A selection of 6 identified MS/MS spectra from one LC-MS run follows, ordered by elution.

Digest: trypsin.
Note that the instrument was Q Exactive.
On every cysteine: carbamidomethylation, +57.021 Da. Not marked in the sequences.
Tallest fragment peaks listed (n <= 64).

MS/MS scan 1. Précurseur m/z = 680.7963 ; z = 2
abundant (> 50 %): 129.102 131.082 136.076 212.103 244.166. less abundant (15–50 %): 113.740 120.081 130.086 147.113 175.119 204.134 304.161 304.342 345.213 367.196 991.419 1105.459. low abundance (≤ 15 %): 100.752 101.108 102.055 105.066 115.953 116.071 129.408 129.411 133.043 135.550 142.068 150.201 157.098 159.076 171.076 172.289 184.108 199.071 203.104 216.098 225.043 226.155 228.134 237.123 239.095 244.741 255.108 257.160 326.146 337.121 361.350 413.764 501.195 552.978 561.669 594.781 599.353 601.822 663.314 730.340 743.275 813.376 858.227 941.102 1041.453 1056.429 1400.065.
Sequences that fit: {"SAPNNM[+15.9949]FSEYGK": "99%"}
What each peak is: {"imm K": 101.108, "imm E": 102.055, "imm F": 120.081, "y1-H2O": 129.102, "y1-NH3": 130.086, "a2": 131.082, "imm Y": 136.076, "y1": 147.113, "b2": 159.076, "y2": 204.134, "a3": 228.134, "PNN internal": 326.146, "y3": 367.196, "y6": 730.340, "y7-CH4SO": 813.376, "y8": 991.419, "y9": 1105.459}

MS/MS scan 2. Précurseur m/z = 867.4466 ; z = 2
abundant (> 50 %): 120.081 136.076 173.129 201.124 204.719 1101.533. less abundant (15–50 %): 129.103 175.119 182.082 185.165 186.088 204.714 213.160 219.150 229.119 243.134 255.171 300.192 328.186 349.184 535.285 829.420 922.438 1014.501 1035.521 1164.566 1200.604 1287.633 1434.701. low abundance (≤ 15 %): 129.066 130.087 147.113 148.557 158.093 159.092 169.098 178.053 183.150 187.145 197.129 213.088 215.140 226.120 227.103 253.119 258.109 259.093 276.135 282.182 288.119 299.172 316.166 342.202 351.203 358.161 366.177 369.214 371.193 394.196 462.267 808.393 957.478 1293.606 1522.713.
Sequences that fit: {"SLVFSVSGQGFYLSSR": "99%"}
What each peak is: {"imm F": 120.081, "imm Y": 136.076, "y1-NH3": 158.093, "a2": 173.129, "y1": 175.119, "LV-CO internal": 185.165, "GQ internal": 186.088, "b2": 201.124, "LV internal": 213.160, "b3-H2O": 282.182, "b3": 300.192, "y3": 349.184, "y4": 462.267, "y7": 829.420, "y8": 957.478, "y9": 1014.501, "y10": 1101.533, "y11": 1200.604, "y12": 1287.633, "y13": 1434.701}

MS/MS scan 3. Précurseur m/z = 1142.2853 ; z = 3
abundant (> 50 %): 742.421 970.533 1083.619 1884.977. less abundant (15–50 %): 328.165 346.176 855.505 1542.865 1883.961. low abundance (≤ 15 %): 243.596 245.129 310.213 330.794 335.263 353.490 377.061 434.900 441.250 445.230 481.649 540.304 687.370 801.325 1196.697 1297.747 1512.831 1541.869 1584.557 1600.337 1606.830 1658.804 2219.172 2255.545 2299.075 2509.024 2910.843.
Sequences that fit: {"LITETLTDNLRLEGEGGAPFTIIDLPATNIAR": "90%"}
What each peak is: {"PF internal": 245.129, "b3-H2O": 310.213, "PFT-H2O internal": 328.165, "PFT internal": 346.176, "ITET internal": 445.230, "b5-H2O": 540.304, "PFTIID internal": 687.370, "y7": 742.421, "y8": 855.505, "y9": 970.533, "y10": 1083.619, "y11": 1196.697, "y12": 1297.747, "b13": 1512.831, "y14": 1541.869, "b18": 1883.961, "b18 M+1": 1884.977}

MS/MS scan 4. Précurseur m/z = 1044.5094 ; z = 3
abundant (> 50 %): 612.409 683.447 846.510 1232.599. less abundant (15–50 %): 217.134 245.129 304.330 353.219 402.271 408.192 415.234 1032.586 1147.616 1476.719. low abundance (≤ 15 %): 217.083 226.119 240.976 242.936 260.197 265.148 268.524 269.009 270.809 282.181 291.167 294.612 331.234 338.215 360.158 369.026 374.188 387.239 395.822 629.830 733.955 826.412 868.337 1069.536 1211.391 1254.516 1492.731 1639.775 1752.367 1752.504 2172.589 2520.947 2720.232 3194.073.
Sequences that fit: {"DKPGFLTYFYPFYSEEDWYAPIAALK": "90%"}
What each peak is: {"SE internal": 217.083, "PF-CO internal": 217.134, "b2-H2O": 226.119, "PF internal": 245.129, "y2": 260.197, "API internal": 282.181, "y3": 331.234, "APIA internal": 353.219, "y4": 402.271, "FYP internal": 408.192, "PGFL internal": 415.234, "y6": 612.409, "y11-H2O++": 629.830, "y7": 683.447, "y8": 846.510, "y9": 1032.586, "b9": 1069.536, "y10": 1147.616, "b10": 1232.599, "b12": 1476.719, "y13": 1492.731, "b13": 1639.775}

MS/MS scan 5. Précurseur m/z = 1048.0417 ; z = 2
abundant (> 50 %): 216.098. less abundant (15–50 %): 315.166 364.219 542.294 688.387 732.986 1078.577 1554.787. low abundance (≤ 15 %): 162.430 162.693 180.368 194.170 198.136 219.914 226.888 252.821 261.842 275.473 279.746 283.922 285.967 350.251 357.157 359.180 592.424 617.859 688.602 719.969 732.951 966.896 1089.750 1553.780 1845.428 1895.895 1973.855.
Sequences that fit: {"TNVNIEQAFYNLAEDILK": "90%"}
What each peak is: {"b2": 216.098, "b3": 315.166, "b5": 542.294, "y6": 688.387, "y9": 1078.577, "y13": 1553.780, "y13 M+1": 1554.787}

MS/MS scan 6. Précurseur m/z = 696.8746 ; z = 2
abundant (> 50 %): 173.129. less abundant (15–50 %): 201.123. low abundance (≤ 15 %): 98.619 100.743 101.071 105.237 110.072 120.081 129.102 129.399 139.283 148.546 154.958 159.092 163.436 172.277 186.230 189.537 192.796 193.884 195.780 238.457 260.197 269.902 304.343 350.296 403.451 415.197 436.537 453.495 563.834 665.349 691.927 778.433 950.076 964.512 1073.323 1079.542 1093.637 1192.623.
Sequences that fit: {"TVLDWIEEFLK": "99%"}
What each peak is: {"imm F": 120.081, "y1-H2O": 129.102, "imm W": 159.092, "a2": 173.129, "b2": 201.123, "y2": 260.197, "LDW internal": 415.197, "y5": 665.349, "y6": 778.433, "y7": 964.512, "y8": 1079.542, "y9": 1192.623}